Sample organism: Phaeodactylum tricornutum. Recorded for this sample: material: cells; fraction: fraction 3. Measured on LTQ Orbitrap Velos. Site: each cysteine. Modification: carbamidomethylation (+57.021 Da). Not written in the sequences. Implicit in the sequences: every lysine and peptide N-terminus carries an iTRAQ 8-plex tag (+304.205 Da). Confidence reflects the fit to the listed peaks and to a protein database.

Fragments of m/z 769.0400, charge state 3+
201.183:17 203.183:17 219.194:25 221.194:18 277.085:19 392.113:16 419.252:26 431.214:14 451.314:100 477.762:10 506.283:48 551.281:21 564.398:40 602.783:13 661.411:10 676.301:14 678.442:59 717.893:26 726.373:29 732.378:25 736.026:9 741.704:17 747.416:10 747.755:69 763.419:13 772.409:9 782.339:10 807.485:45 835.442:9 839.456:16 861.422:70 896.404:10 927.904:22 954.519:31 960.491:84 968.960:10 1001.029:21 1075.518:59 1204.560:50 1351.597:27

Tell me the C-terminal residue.
Lysine, K.

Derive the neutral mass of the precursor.
First m/z − 1.00728, then × 3: 2304.098 Da.

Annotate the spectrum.
451.314 is y1 +K | 564.398 is y2 +L | 678.442 is y3 +N | 807.485 is y4 +E | 954.519 is y5 +M(ox) | 477.762 is y5++ | 551.281 is y6++ +M(ox) | 419.252 is b1 +N | 506.283 is b2 +S | 732.378 is b4 +PE | 861.422 is b5 +E | 960.491 is b6 +V | 1075.518 is b7 +D | 1204.560 is b8 +E | 1351.597 is b9 +M(ox) | 661.411 is y3-NH3 | 277.085 is EM(ox) internal | 392.113 is DEM(ox) internal

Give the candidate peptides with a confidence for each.
NSPEEVDEM(ox)M(ox)ENLK (confidence 0.99)

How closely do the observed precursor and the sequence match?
-4.0 ppm, based on a calculated m/z of 769.0431.

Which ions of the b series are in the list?
b1, b2, b4, b5, b6, b7, b8 and b9.

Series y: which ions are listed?
y1, y2, y3, y4, y5 and y6.

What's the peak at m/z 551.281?
The peak at m/z 551.281 comes from y6++, that is, the last 6 residues (MMENLK), charge 2+.